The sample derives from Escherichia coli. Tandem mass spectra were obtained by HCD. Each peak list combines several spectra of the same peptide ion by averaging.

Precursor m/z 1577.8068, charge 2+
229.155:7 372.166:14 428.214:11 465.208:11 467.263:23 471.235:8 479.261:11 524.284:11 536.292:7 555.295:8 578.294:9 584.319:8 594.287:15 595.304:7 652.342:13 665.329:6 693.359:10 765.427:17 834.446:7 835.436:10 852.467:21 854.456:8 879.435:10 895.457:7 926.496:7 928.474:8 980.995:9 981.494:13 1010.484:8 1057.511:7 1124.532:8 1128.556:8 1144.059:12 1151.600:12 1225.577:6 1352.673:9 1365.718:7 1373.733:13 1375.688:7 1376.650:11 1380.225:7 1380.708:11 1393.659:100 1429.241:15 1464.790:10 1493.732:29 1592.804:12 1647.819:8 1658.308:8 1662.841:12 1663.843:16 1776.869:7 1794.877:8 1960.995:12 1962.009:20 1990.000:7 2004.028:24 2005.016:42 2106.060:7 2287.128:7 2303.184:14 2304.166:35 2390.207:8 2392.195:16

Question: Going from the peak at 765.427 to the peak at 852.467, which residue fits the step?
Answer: Gap 87.040: serine (S), residue mass 87.032.

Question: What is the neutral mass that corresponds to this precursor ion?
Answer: 3153.599 Da; that is (m/z − 1.00728) times 2.

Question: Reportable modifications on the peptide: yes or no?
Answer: Modifications to report: none.

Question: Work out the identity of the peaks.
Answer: y4 = 479.261 | y5 +D = 594.287 | y6 +V = 693.359 | y7 +W = 879.435 | y8 +M = 1010.484 | y9 +N = 1124.532 | y10 +T = 1225.577 | y12 +PA = 1393.659 | y18 = 2004.028 | y21 +PTT = 2303.184 | y22 +S = 2390.207 | y26++ = 1380.225 | b6 = 524.284 | b7 +Q = 652.342 | b8 +I = 765.427 | b9 +S = 852.467 | b12 +PTT = 1151.600 | b17 = 1662.841 | y12-H2O = 1375.688 | y12-NH3 = 1376.650 | y16-NH3 = 1776.869 | b9-H2O = 834.446 | b9-NH3 = 835.436 | int(PGAQI) = 467.263 | y26++ isotope = 1380.708 | b17 isotope = 1663.843 | y18 isotope = 2005.016 | y21 isotope = 2304.166

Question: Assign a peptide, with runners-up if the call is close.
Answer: AVQPGAQISPTTPLMAVVPATNMWVDANFK 99%

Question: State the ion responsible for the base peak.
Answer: What appears at m/z 1393.659 is y12, namely the last 12 residues (PATNMWVDANFK), charge 1+.